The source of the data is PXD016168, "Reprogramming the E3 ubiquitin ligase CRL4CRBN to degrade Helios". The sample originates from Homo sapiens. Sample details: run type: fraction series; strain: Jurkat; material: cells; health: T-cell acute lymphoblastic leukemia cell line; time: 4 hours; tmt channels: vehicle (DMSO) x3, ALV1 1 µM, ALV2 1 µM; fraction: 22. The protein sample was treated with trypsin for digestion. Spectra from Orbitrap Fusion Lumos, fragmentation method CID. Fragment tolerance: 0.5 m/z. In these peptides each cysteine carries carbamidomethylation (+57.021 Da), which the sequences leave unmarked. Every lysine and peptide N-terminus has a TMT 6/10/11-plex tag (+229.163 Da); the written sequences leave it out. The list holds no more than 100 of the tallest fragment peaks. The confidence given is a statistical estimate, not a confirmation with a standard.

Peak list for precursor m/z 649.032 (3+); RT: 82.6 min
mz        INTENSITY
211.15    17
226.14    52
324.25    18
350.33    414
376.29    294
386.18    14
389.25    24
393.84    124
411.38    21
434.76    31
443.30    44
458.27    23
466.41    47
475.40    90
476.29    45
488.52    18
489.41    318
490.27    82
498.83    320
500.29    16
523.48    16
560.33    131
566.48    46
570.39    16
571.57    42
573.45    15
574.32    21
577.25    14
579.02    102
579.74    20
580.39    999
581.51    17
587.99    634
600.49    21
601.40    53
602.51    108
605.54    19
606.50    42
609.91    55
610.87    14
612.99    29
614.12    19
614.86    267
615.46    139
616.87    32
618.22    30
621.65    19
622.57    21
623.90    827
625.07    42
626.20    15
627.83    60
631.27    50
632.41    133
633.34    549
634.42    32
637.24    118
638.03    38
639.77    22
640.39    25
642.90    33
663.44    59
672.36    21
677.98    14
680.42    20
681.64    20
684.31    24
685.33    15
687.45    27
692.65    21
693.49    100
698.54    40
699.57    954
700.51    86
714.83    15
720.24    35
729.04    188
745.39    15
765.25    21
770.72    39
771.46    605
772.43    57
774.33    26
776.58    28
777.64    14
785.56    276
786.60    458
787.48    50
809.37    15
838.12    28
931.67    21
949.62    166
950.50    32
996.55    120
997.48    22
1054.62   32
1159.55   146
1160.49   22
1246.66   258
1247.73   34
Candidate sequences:
* SQDPNPQYSPIIK (0.99)
Calculated monoisotopic mass: 1944.0722 Da
Explained intensity: 76%
Cleavages seen: 9 of 12
Protein match: SH2 domain-containing protein 2A (SH2D2A, Q9NP31)
Protein positions: 209-221
Taxon: Homo sapiens
Observed mass: 1944.074 Da
Order not shown by the fragments: S1-D3, P4-N5
Peak identities: 350.33 (y4++), 376.29 (y1), 393.84 (y5++), 434.76 (b6++), 475.40 (y6++), 489.41 (y2), 490.27 (y2 M+1), 498.83 (b7++), 560.33 (b3), 579.02 (y8-H2O++), 580.39 (b8++), 587.99 (y8++), 602.51 (y3), 614.86 (b9-H2O++), 623.90 (b9++), 640.39 (b4-NH3), 672.36 (b10++), 693.49 (y10++), 699.57 (y4), 700.51 (y4 M+1), 729.04 (b11++), 771.46 (b5), 772.43 (b5 M+1), 785.56 (b12++), 786.60 (y5), 787.48 (y5 M+1), 931.67 (y6-H2O), 949.62 (y6), 950.50 (y6 M+1), 996.55 (b7), 997.48 (b7 M+1), 1159.55 (b8), 1160.49 (b8 M+1), 1246.66 (b9), 1247.73 (b9 M+1)